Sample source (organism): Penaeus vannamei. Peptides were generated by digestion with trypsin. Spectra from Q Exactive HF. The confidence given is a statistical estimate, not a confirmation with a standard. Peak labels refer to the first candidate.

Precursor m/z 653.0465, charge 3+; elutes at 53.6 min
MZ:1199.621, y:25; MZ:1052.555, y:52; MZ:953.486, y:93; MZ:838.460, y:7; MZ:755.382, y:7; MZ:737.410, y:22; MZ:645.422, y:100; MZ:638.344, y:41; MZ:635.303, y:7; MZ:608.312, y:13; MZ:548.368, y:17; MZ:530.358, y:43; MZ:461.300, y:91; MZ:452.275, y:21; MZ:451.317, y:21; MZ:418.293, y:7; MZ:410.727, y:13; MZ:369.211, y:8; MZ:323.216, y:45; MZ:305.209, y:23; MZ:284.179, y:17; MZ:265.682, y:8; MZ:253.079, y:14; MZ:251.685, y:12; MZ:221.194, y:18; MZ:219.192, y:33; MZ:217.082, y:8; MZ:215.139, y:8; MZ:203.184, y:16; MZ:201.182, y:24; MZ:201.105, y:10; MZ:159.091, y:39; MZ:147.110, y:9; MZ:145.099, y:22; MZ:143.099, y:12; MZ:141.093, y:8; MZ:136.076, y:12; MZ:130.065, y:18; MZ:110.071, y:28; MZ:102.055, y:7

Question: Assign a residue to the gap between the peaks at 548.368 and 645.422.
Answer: The difference is 97.054, which corresponds to proline (P), residue mass 97.053.

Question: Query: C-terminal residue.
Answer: Proline (P).

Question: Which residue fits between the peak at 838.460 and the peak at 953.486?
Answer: Spacing 115.026 -> aspartate (D), residue mass 115.027.

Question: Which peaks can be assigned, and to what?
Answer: 548.37 y2 | 645.42 y3 | 323.22 y3++ | 638.34 b3 | 737.41 b4 | 838.46 b5 | 953.49 b6 | 1052.56 b7 | 1199.62 b8 | 530.36 y2-H2O | 217.08 TD internal | 102.06 Imm-E

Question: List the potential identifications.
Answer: [iTRAQ8plex]-FGEVTDVFIPK[iTRAQ8plex]P
Certainty: 0.99
Competing matches: none

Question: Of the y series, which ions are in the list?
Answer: y2 and y3.

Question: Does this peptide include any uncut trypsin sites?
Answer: Missed cleavages: none.

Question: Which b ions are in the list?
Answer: b3, b4, b5, b6, b7 and b8.

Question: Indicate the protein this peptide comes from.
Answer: TAR DNA-binding protein 43 (C7M84_000297, A0A423TX11), residues 217 to 228 (other genes whose proteins hold it: 1).